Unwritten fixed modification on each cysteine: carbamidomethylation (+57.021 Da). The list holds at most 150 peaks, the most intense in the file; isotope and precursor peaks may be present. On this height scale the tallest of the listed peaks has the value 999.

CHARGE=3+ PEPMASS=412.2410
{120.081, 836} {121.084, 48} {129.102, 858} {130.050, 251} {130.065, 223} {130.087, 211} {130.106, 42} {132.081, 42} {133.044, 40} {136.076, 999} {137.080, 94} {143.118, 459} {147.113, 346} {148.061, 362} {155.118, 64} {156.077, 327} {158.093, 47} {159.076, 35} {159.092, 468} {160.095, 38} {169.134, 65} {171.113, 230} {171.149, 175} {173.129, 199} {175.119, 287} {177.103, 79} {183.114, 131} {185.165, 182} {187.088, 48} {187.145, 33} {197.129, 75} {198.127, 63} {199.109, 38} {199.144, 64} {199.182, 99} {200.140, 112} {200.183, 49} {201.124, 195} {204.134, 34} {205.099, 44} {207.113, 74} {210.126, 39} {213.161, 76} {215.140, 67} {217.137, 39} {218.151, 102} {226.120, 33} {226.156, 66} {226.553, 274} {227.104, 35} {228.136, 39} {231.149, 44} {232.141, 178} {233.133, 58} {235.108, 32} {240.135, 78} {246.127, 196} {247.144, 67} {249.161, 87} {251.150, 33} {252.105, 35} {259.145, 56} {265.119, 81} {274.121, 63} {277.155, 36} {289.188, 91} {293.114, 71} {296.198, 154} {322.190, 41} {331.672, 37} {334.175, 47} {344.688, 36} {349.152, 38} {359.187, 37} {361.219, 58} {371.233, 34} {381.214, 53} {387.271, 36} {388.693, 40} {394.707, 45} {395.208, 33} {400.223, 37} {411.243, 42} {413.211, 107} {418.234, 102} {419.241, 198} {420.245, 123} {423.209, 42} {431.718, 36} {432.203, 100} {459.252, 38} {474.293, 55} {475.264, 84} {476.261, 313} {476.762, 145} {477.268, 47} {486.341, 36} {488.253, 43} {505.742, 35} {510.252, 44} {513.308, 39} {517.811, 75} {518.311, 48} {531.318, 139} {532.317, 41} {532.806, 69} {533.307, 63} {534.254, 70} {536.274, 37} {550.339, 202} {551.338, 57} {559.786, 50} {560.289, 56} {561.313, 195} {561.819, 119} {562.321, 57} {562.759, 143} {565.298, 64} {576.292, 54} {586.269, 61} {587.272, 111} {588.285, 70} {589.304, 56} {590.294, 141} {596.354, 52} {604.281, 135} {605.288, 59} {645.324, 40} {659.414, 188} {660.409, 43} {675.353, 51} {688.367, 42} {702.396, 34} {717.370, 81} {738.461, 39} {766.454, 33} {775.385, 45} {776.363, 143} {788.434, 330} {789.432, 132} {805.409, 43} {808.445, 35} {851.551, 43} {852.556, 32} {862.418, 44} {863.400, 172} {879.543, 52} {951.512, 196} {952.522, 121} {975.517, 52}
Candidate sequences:
  LGLYEKLEAAK, very high
PTMs: none; Chemical formula: C57H95N13O17; Explained intensity: 34%; Bonds covered: 9 of 10; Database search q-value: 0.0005; Species: Fervidobacterium pennivorans
Assignments: [(129.102, "y1-H2O"), (130.087, "y1-NH3"), (136.076, "Y immonium"), (137.080, "Y immonium M+1"), (143.118, "a2"), (147.113, "y1"), (171.113, "b2"), (200.140, "y2-H2O"), (201.124, "y2-NH3"), (218.151, "y2"), (289.188, "y3"), (334.175, "internal-GLY"), (371.233, "internal-EKL"), (400.223, "y4-H2O"), (418.234, "y4"), (476.261, "y8^2+"), (476.762, "y8^2+ M+1"), (477.268, "y8^2+ M+2"), (513.308, "y5-H2O"), (531.318, "y5"), (532.317, "y5 M+1"), (532.806, "y9^2+"), (533.307, "y9^2+ M+1"), (561.313, "y10^2+"), (561.819, "y10^2+ M+1"), (562.321, "y10^2+ M+2"), (576.292, "b5"), (659.414, "y6"), (951.512, "y8"), (952.522, "y8 M+1")]

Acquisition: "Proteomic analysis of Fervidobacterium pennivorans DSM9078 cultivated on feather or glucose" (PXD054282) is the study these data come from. In terms of species, the sample is from Fervidobacterium pennivorans DSM 9078. Sample conditions: strain: DSM 9078; genome: CP003260. Protein cleavage by trypsin. The instrument used was Orbitrap Exploris 480.